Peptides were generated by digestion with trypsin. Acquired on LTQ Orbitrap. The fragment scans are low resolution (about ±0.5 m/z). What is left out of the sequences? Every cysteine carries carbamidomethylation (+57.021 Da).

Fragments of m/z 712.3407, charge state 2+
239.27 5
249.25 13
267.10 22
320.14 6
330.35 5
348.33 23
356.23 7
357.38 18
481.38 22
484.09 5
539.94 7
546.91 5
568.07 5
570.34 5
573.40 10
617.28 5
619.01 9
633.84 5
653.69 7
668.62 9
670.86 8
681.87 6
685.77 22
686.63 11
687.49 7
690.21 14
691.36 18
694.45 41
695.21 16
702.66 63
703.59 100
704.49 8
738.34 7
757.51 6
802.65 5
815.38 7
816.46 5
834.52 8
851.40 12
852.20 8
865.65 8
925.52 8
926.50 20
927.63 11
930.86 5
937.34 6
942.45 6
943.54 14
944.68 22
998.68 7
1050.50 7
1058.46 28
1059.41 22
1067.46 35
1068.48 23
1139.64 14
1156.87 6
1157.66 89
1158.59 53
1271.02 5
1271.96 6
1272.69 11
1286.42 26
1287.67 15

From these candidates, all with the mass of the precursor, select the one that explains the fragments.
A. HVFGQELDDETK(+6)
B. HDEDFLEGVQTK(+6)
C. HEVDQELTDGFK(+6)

C, which is HEVDQELTDGFK(+6).

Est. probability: 0.99
Assigned peaks: 703.59 is parent-H2O^2, 1157.66 is y10, 1158.59 is y10 isotope, 1067.46 is b9, 1058.46 is y9, 1286.42 is y11, 1068.48 is b9 isotope, 348.33 is b3-H2O, 1059.41 is y9 isotope, 267.10 is b2, 481.38 is b4, 926.50 is y8-NH3, 357.38 is y3, 1139.64 is y10-H2O, 943.54 is y8, 249.25 is b2-H2O, 851.40 is b7, 927.63 is y8-NH3 isotope, 573.40 is y5, 925.52 is y8-H2O, 852.20 is b7 isotope, 834.52 is b7-NH3, 1050.50 is b9-NH3, 738.34 is b6, 815.38 is y7, 239.27 is a2